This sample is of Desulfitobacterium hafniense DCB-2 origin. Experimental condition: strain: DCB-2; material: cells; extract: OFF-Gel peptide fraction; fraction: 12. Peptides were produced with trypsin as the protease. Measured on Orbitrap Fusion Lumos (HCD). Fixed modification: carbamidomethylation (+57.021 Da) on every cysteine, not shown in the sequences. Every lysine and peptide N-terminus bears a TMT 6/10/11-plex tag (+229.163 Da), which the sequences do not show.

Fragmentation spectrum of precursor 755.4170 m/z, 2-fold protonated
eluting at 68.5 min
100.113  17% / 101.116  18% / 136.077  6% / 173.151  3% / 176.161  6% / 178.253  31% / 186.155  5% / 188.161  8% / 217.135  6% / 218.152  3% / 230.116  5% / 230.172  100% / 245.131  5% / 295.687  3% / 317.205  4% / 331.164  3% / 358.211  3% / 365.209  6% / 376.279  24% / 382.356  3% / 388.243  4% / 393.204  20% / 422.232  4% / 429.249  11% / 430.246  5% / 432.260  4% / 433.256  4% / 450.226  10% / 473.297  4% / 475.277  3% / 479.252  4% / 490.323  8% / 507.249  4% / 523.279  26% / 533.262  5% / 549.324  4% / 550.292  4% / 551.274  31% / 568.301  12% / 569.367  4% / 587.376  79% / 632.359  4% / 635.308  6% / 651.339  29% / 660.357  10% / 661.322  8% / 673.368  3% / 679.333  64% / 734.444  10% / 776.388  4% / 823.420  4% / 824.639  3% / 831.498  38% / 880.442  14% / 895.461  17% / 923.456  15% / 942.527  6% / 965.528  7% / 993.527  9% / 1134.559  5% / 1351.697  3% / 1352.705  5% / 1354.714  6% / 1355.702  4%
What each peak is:
376.279: y1
490.323: y2
587.376: y3
734.444: y4
831.498: y5
393.204: b1
450.226: b2
551.274: b3
679.333: b4
776.388: b5
923.456: b6
1134.559: b8
473.297: y2-NH3
569.367: y3-H2O
942.527: y6-NH3
533.262: b3-H2O
661.322: b4-H2O
365.209: a1
422.232: a2
523.279: a3
651.339: a4
895.461: a6
217.135: internal PF-CO
230.116: internal TQ
245.131: internal PF
230.172: intact tag
Sequence: M[+31.9898]GTQPFPNK
How sure: probable
Modifications: dioxidation on M1
Cleavages seen: 8 of 8
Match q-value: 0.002
Taxon: Desulfitobacterium hafniense
Neutral mass: 1508.819 Da
Residues the ladder does not order: none